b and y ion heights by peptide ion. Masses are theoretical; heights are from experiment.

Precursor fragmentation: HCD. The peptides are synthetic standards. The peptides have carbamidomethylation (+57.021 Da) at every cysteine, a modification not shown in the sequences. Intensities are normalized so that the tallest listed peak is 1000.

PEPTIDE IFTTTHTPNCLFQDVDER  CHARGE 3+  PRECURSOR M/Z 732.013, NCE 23
mz:967.439 ab:1000 "y16++"
mz:908.411 ab:449 "y7+"
mz:761.342 ab:381 "y6+"
mz:261.160 ab:277 "b2+"
mz:633.284 ab:246 "y5+"
mz:587.271 ab:219 "b10++"
mz:1040.973 ab:218 "y17++"
mz:643.814 ab:170 "b11++"
mz:916.915 ab:117 "y15++"
mz:454.709 ab:107 "y7++"
mz:717.348 ab:100 "b12++"
mz:518.257 ab:84 "y4+"
mz:304.162 ab:83 "y2+"
mz:1021.495 ab:77 "y8+"
mz:1286.620 ab:75 "b11+"
mz:1173.536 ab:63 "b10+"
mz:381.175 ab:61 "y6++"
mz:696.814 ab:51 "y11++"
mz:419.188 ab:41 "y3+"
mz:838.891 ab:41 "b14++"
mz:362.207 ab:40 "b3+"
mz:866.391 ab:40 "y14++"
mz:781.377 ab:37 "b13++"
mz:802.409 ab:23 "b7+"
mz:591.266 ab:23 "y9++"
mz:747.338 ab:15 "y12++"
mz:175.119 ab:14 "y1+"

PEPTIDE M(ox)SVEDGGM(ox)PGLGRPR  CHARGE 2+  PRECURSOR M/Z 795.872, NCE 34
mz:507.269 ab:1000 "y10++"
mz:752.453 ab:300 "y7+"
mz:272.172 ab:295 "y2+"
mz:376.730 ab:258 "y7++"
mz:175.119 ab:243 "y1+"
mz:235.075 ab:220 "b2+"
mz:334.143 ab:138 "b3+"
mz:722.354 ab:125 "y14++"
mz:564.783 ab:108 "y11++"
mz:655.400 ab:92 "y6+"

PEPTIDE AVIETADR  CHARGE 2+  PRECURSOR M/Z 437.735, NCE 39
mz:175.119 ab:1000 "y1+"
mz:462.231 ab:420 "y4+"
mz:591.273 ab:401 "y5+"
mz:704.357 ab:382 "y6+"
mz:171.113 ab:242 "b2+"
mz:361.183 ab:80 "y3+"
mz:290.146 ab:56 "y2+"

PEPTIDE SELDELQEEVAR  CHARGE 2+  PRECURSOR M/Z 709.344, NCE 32
mz:217.082 ab:1000 "b2+"
mz:1088.522 ab:757 "y9+"
mz:731.368 ab:745 "y6+"
mz:844.452 ab:635 "y7+"
mz:973.495 ab:436 "y8+"
mz:603.310 ab:418 "y5+"
mz:1201.606 ab:351 "y10+"
mz:474.267 ab:207 "y4+"
mz:246.156 ab:164 "y2+"
mz:345.224 ab:141 "y3+"
mz:175.119 ab:139 "y1+"
mz:330.166 ab:121 "b3+"
mz:445.193 ab:108 "b4+"
mz:574.235 ab:73 "b5+"
mz:687.320 ab:24 "b6+"
mz:601.307 ab:19 "y10++"

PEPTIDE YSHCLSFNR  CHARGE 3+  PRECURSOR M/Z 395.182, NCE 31
mz:523.262 ab:1000 "y4+"
mz:796.377 ab:900 "y6+"
mz:436.230 ab:778 "y3+"
mz:289.162 ab:428 "y2+"
mz:636.346 ab:365 "y5+"
mz:175.119 ab:343 "y1+"
mz:467.222 ab:212 "y7++"
mz:388.162 ab:179 "b3+"
mz:510.738 ab:150 "y8++"
mz:548.192 ab:110 "b4+"
mz:661.276 ab:20 "b5+"
mz:274.600 ab:20 "b4++"
mz:251.103 ab:15 "b2+"

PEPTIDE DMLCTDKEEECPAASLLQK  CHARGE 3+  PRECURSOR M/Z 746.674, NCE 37
mz:247.075 ab:1000 "b2+"
mz:827.499 ab:710 "y8+"
mz:659.409 ab:392 "y6+"
mz:730.446 ab:332 "y7+"
mz:388.255 ab:318 "y3+"
mz:275.171 ab:284 "y2+"
mz:147.113 ab:255 "y1+"
mz:588.372 ab:252 "y5+"
mz:414.253 ab:245 "y8++"
mz:360.159 ab:235 "b3+"
mz:1122.444 ab:125 "b9+"
mz:501.340 ab:113 "y4+"
mz:987.529 ab:107 "y9+"
mz:993.402 ab:106 "b8+"
mz:864.359 ab:84 "b7+"
mz:1245.614 ab:74 "y11+"
mz:1251.487 ab:62 "b10+"
mz:494.268 ab:42 "y9++"
mz:520.189 ab:41 "b4+"
mz:1374.657 ab:36 "y12+"

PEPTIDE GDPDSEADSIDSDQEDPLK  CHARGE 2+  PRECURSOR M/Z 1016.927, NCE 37
mz:357.250 ab:1000 "y3+"
mz:1046.464 ab:374 "y9+"
mz:931.437 ab:304 "y8+"
mz:472.277 ab:286 "y4+"
mz:1432.644 ab:264 "y13+"
mz:147.113 ab:262 "y1+"
mz:1246.580 ab:225 "y11+"
mz:729.378 ab:163 "y6+"
mz:260.197 ab:162 "y2+"
mz:1361.607 ab:156 "y12+"
mz:601.319 ab:114 "y5+"
mz:672.247 ab:114 "b7+"
mz:1159.548 ab:113 "y10+"
mz:385.135 ab:100 "b4+"
mz:601.210 ab:91 "b6+"
mz:472.167 ab:71 "b5+"
mz:270.108 ab:65 "b3+"
mz:1648.718 ab:64 "y15+"